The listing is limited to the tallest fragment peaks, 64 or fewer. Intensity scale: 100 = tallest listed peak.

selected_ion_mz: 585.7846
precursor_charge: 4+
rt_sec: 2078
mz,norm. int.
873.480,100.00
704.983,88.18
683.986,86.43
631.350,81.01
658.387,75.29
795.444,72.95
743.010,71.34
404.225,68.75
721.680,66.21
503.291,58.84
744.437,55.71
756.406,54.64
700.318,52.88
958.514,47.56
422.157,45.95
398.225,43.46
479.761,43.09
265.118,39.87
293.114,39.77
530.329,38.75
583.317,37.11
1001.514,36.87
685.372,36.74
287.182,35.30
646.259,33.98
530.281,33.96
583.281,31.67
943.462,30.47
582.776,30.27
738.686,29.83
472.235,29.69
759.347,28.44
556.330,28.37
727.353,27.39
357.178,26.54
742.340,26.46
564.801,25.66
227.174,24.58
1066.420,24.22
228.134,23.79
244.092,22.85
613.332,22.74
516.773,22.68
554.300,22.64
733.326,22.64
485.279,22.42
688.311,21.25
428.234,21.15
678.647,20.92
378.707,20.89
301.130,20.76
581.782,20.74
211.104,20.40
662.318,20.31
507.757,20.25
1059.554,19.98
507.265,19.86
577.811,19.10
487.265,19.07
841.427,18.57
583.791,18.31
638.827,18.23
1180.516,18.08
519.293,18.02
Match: ILNEM(ox)RDQYEQMAEKNRR
Probability correct: 55%
Alternatives: ILNEMRDQYEQM(ox)AEKNRR 5%
Neutral mass: 2339.109 Da
Labelled peaks (best match): 287.18 = y4 2+, 516.77 = y8 2+, 743.01 = y17 3+, 227.17 = b2, 428.23 = y3-NH3, 556.33 = y4-NH3, 685.37 = y5-NH3, 756.41 = y6-NH3, 378.71 = y6-NH3 2+, 507.76 = y8-H2O 2+

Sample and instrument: The sample was obtained from Arabidopsis thaliana. Experimental condition: extract: IgG bead affinity purification, in-gel tryptic digest. Peptides were generated by digestion with trypsin. Data acquired on maXis.